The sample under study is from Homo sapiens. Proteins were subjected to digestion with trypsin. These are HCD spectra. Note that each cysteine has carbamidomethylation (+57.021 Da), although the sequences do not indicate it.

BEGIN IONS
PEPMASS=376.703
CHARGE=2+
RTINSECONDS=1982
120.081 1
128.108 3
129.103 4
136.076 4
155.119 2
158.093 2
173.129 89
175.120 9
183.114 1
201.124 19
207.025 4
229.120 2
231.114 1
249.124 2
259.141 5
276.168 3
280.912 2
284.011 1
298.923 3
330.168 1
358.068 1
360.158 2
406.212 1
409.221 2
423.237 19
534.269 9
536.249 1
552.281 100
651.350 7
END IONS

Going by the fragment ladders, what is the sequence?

With a charge of 2+, the precursor at m/z 376.703 amounts to 751.391 Da as a neutral molecule.

The y ions, taken from the C-terminus, build up from water plus a proton (19.018):
y1 175.120: +156.102 = R
y2 276.168: +101.048 = T
y3 423.237: +147.069 = F
y4 552.281: +129.044 = E
y5 651.350: +99.069 = V
From the last y ion up to MH+: 101.05 = T

b series, read from the N-terminus, beginning at a proton (1.007):
b2 201.124: +200.117 = a gap that may be L/I + S, or T + V (this step gives no order)
b3 330.168: +129.044 = E
The gap from the last b ion to the whole peptide (MH+, less water) is 404.22, which corresponds to a gap (residues unknown)

Sequence matched: TVEFTR (theoretical mass 751.386 Da).

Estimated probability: 0.99
Peak assignments: F immonium = 120.081, y1-17 = 158.093, a2 = 173.129, y1 = 175.120, b2-18 = 183.114, b2 = 201.124, int VE = 229.120, int FT-18 = 231.114, int FT = 249.124, y2-17 = 259.141, y2 = 276.168, b3 = 330.168, y3-17 = 406.212, y3 = 423.237, y4-18 = 534.269, y4 = 552.281, y5 = 651.350